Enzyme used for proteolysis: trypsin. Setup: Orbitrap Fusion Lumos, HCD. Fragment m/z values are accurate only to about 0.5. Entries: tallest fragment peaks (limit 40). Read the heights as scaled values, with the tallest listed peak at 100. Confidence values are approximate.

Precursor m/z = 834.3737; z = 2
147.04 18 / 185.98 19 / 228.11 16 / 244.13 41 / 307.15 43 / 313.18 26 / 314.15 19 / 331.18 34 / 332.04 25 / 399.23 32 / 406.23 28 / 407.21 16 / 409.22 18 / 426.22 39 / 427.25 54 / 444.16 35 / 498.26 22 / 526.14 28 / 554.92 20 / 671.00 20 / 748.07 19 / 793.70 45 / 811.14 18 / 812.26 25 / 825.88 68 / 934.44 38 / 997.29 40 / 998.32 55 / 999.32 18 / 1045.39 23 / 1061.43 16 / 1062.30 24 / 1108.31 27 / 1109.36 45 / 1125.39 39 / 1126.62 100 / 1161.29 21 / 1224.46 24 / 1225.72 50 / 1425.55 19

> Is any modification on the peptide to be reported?
Yes (oxidation on M9 and carbamidomethylation on C12).

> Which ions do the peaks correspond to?
y1 147.04, b2 244.13, y2 307.15, b3-H2O 313.18, b3 331.18, y3 406.23, b4-H2O 426.22, b4-NH3 427.25, b4 444.16, b5-NH3 526.14, y6 811.14, y7 997.29, y8-NH3 1108.31, y8 1125.39, y9 1224.46

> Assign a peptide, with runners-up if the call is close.
QDSLVQWEM(+15.99)EVC(+57.02)K
Certainty: confident

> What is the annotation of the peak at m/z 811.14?
The ion observed at m/z 811.14 is y6. It represents the last 6 residues (EMEVCK), charge 1+.

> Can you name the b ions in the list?
b2, b3 and b4.